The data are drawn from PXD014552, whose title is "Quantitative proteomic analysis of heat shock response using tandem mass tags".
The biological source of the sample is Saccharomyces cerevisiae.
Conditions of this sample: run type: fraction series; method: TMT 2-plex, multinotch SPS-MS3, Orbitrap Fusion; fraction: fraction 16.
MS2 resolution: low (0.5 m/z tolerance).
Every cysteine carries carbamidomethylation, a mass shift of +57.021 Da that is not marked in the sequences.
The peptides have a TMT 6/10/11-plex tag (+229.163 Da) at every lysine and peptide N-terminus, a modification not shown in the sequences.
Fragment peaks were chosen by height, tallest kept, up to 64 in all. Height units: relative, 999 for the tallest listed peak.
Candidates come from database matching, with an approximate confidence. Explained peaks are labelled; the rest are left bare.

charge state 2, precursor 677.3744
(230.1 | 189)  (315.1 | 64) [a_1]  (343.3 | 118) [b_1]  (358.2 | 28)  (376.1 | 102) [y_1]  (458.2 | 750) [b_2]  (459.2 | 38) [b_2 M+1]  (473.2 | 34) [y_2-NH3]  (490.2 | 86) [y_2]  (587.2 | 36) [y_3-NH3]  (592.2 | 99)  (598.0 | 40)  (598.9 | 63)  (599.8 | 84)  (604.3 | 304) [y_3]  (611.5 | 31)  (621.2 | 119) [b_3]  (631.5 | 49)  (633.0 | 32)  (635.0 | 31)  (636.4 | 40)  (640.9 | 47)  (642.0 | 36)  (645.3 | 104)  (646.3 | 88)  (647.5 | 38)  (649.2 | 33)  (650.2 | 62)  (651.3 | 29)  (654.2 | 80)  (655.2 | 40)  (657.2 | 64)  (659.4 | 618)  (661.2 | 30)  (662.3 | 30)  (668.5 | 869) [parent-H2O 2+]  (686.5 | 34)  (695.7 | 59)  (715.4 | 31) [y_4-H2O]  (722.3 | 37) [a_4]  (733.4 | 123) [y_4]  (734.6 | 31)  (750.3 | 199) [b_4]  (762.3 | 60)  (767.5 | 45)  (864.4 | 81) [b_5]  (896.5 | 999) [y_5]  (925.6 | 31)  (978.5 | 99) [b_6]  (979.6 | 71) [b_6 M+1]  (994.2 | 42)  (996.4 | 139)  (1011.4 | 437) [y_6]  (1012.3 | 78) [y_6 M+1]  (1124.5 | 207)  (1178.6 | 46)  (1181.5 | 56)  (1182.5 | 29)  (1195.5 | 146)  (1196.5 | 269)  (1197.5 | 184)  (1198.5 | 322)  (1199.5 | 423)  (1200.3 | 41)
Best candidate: IDYENNK - highly likely, 85%; else IM(ox)NETGSK - less likely, 10%
Mods: only the fixed ones; Calculated mass: 1352.7342 Da; Stretches of unproven order: none